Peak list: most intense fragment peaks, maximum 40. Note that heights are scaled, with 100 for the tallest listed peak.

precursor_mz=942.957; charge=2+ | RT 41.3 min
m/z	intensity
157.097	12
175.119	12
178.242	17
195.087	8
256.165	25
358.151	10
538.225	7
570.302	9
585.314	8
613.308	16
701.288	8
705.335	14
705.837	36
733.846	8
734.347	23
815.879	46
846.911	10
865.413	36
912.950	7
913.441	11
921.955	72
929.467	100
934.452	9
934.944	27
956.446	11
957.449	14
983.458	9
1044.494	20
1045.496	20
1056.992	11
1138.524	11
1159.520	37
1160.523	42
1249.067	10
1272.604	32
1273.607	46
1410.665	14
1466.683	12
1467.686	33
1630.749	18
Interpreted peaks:
mz,ion
175.119,y1
929.467,y8
1044.494,y9
1159.520,y10
1272.604,y11
705.335,y12^2
1466.683,y13
733.846,y13^2
157.097,b1
256.165,b2
613.308,b5
956.446,b8
585.314,a5
934.452,precursor-17^2
358.151,int YGH
1045.496,y9+i
1160.523,y10+i
1273.607,y11+i
Putative IDs: {"(+43.01)-IVYGHLDDPASQEIER": "medium"}
Measured neutral mass: 1883.899 Da

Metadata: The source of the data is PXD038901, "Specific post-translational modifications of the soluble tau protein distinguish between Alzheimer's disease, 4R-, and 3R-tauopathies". This sample is of Homo sapiens origin. Digest: trypsin. For these measurements the instrument was Orbitrap Fusion Lumos and fragmentation was done by HCD.